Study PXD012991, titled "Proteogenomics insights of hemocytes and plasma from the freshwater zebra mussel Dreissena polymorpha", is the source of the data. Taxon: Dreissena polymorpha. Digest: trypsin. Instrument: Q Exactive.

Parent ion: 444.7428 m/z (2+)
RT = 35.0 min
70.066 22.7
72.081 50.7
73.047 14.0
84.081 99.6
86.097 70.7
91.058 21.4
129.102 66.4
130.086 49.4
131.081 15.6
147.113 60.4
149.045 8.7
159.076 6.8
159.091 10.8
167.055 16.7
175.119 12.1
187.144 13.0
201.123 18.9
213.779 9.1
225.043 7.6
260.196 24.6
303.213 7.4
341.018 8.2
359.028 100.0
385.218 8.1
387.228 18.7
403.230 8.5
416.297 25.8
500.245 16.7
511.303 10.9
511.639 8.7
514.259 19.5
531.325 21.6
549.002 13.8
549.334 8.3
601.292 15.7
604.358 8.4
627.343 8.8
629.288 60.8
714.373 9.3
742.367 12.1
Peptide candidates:
#1 RDIEDLK (0.35)
#2 DELRDLK (0.20)
The evidence is split between these peptides.
Measured neutral mass: 887.471 Da
Annotation for the first candidate: 84.081 (immonium K-NH3), 86.097 (immonium L/I), 129.102 (y1-H2O), 629.288 (b5), 147.113 (y1), 130.086 (y1-NH3), 260.196 (y2), 514.259 (b4), 601.292 (a5), 742.367 (b6), 714.373 (y6-H2O), 385.218 (b3)